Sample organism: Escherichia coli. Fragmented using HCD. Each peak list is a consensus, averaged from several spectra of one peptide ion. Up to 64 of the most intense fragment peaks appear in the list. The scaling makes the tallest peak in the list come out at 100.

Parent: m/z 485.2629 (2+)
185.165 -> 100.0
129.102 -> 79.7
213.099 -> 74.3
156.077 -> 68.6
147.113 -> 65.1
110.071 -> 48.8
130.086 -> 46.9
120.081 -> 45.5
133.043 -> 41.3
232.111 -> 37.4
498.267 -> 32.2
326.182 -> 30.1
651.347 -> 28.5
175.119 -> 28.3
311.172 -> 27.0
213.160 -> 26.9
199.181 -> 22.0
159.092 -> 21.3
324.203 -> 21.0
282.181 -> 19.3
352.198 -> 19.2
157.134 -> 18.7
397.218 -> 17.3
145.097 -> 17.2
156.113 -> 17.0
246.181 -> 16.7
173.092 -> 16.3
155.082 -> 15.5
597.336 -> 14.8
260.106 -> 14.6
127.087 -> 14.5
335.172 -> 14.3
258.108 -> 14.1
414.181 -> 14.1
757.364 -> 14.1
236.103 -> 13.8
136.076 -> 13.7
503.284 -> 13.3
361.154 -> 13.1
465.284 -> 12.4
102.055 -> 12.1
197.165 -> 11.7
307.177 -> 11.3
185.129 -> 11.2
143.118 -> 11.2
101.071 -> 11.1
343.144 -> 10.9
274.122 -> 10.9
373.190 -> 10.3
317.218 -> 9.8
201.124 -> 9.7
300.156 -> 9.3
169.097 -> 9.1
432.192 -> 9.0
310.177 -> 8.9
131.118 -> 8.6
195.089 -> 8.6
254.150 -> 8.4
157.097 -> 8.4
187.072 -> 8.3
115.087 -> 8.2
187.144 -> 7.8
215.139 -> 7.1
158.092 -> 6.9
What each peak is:
- 156.077: y1 +H
- 213.099: y2 +G
- 326.182: y3 +L
- 397.218: y4 +A
- 498.267: y5 +T
- 597.336: y6 +V
- 757.364: y7 +C(+57.02)
- 213.160: b2 +VL
- 373.190: b3 +C(+57.02)
- 195.089: y2-H2O
- 185.165: a2
- 343.144: int. C(+57.02)VT-H2O
- 361.154: int. C(+57.02)VT
- 432.192: int. C(+57.02)VTA
- 110.071: imm(H)
- 133.043: imm(C(cam))
Peptide call: VLC(+57.02)VTALGH (99%)
Modifications: carbamidomethylation on C3
Formula: C42H72N12O12S
Calculated monoisotopic mass: 968.5113 Da
Matched intensity: 37%
Bonds covered: 7 of 8
From protein: Phosphoribosylamine--glycine ligase (purD, P15640)
Location: 384-392
Species: Escherichia coli